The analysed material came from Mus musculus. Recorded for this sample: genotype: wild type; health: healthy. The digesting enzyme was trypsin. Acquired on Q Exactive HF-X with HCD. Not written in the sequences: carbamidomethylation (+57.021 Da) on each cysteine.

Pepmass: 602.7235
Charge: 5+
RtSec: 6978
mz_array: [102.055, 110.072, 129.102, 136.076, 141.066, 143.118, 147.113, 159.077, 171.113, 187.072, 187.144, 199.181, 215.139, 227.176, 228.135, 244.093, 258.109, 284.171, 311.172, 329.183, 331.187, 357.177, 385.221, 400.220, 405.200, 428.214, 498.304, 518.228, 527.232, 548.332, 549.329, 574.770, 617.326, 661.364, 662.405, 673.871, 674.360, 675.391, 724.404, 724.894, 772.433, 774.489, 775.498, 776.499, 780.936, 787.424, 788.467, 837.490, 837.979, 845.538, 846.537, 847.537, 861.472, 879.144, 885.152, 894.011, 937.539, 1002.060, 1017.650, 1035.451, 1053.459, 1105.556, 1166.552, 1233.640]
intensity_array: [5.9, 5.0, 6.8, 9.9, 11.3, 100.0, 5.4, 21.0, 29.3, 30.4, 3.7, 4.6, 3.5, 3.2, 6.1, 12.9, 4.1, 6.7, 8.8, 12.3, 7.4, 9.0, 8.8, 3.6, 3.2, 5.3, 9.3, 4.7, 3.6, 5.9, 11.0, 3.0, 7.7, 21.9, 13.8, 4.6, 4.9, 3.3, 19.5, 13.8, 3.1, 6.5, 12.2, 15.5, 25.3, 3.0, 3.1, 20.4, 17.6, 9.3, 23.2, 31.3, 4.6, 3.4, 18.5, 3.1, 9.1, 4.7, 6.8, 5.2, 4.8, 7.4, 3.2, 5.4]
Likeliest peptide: GLGEAGGHSQIESILITIKDDTIYLTHK
Probability: 0.99
PTMs: none
Calculated monoisotopic mass: 3008.5819 Da
Mass error: -0.2 ppm
Share of listed intensity explained: 65%
Backbone bonds with an ion: 18 of 27
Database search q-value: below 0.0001
Source protein: Mucin-2 (Muc2, Q80Z19)
Residues: 78-105
Organism: Mus musculus
Matched peaks:
Imm-E: 102.055
Imm-H: 110.072
y1-H2O: 129.102
Imm-Y: 136.076
a2: 143.118
y1: 147.113
internal GE-CO: 159.077
b2: 171.113
internal GE: 187.072
internal IT-CO: 187.144
internal IL-CO: 199.181
internal IT: 215.139
internal IL: 227.176
b3: 228.135
internal GEA: 258.109
y2: 284.171
a4: 329.183
y5^2: 331.187
b4: 357.177
y3: 385.221
a5: 400.220
b5: 428.214
y4: 498.304
y10^2: 617.326
y5: 661.364
y11^2: 673.871
y12^2: 724.404
y13-NH3^2: 772.433
y13^2: 780.936
y14^2: 837.490
y23^3: 861.472
y24^3: 885.152
y15^2: 894.011
y16^2: 937.539
y17^2: 1002.060
y9: 1105.556
y10: 1233.640